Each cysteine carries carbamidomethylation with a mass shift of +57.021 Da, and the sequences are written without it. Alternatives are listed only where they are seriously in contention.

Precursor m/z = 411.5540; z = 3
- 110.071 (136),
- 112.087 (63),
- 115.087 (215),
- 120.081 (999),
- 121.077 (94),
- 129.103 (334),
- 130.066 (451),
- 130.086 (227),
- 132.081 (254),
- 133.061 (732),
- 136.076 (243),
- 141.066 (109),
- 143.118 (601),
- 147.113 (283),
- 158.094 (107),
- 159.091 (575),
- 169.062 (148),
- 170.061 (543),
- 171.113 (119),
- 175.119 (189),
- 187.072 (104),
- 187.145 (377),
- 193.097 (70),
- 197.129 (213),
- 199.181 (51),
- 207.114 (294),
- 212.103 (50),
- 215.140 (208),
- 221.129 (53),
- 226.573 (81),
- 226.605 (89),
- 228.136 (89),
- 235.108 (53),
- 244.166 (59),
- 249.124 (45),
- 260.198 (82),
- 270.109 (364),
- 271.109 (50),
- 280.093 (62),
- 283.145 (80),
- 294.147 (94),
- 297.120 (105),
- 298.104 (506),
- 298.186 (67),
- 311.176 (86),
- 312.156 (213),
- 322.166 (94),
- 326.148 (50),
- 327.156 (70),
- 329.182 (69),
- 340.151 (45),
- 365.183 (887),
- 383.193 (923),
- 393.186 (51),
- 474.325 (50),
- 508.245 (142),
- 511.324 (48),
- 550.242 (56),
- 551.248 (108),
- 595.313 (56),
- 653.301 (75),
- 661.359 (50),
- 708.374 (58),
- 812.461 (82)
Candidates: {"WSFNSHTILK": 0.99}
Chemical formula: C58H85N15O15 | Mass error: +4.2 ppm | Explained intensity: 25% | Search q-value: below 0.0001 | Neutral mass: 1231.640 Da
Annotation:
  120.081 Imm-F
  159.091 Imm-W
  187.145 y3^2
  129.103 y1-18
  147.113 y1
  130.086 y1-17
  110.071 Imm-H
  260.198 y2
  812.461 y7
  326.148 int(SHT)
  474.325 y4

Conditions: Organism(s): Arabidopsis thaliana. The proteins were cleaved with trypsin. Instrument used: Orbitrap Exploris 240. Fragmentation used: HCD.